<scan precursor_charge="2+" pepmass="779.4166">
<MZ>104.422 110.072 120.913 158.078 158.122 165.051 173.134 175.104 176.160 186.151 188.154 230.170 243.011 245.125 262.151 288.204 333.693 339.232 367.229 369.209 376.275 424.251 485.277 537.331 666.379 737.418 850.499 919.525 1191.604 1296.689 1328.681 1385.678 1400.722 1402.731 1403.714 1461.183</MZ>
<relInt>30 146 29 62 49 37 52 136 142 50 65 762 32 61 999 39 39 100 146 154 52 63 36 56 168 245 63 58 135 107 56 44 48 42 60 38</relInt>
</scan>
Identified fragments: 110.07 [Imm-H], 230.17 [tag ion], 245.13 [y(2)-17], 262.15 [y(2)], 339.23 [a(1)], 367.23 [b(1)], 424.25 [b(2)], 537.33 [b(3)], 666.38 [b(4)], 737.42 [b(5)], 850.50 [b(6)], 919.53 [b(7)-18], 1191.60 [y(11)], 1296.69 [b(10)]
Best match: (+229.16)-HGLEAISIMDSR (firm)
Share of listed intensity explained: 71%
Bond coverage: 7 of 11
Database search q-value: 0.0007
Precursor neutral mass: 1556.819 Da
Order taken from the database: S7-D10, S11-R12

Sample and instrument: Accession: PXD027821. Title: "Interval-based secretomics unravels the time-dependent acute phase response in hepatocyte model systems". Sample origin: Homo sapiens. Conditions of this sample: material: secretome (cell culture supernatant). The proteins were cleaved with trypsin. The peptides were measured on Q Exactive.